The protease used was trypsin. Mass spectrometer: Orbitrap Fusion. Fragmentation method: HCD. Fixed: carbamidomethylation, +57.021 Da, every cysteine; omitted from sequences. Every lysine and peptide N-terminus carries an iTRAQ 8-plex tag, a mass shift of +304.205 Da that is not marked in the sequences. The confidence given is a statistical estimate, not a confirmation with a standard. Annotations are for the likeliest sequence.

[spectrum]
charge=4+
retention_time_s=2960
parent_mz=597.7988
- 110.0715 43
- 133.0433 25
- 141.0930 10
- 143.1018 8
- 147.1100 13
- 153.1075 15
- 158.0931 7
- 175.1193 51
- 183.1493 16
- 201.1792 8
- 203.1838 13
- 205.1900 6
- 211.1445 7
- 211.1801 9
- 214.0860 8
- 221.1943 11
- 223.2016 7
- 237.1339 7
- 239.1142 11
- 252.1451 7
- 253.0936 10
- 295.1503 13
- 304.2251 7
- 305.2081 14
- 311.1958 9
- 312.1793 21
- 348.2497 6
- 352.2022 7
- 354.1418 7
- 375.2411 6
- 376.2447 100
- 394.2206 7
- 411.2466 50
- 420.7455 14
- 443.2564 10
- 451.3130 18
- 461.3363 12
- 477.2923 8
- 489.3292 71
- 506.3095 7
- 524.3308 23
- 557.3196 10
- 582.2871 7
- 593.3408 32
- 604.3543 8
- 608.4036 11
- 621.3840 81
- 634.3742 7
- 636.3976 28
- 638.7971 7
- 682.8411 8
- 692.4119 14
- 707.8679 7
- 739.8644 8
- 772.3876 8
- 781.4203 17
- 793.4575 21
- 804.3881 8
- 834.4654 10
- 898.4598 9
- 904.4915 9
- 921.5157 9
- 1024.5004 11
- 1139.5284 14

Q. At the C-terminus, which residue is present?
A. Arginine, i.e. R.

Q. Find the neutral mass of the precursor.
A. It is 2387.166 Da, since (m/z − 1.00728) × 4 gives that value.

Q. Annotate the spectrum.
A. 175.1193 is y_1; 312.1793 is y_2; 411.2466 is y_3; 524.3308 is y_4; 621.3840 is y_5; 311.1958 is y_5 2+; 781.4203 is y_6; 1024.5004 is y_8; 1139.5284 is y_9; 638.7971 is y_10 2+; 489.3292 is b_2; 636.3976 is b_3; 898.4598 is b_5; 682.8411 is b_9 2+; 739.8644 is b_10 2+; 804.3881 is b_11 2+; 158.0931 is y_1-NH3; 295.1503 is y_2-NH3; 394.2206 is y_3-NH3; 604.3543 is y_5-NH3; 834.4654 is b_5-CH4SO; 461.3363 is a_2; 608.4036 is a_3; 183.1493 is int. PI-CO; 211.1445 is int. PI; 237.1339 is int. VH; 239.1142 is int. TH; 253.0936 is int. HD; 354.1418 is int. THD; 110.0715 is immonium H; 133.0433 is immonium C(cam)

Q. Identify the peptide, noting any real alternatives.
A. ALFM[Oxidation]DITHDNECPIVHR
How sure: 99%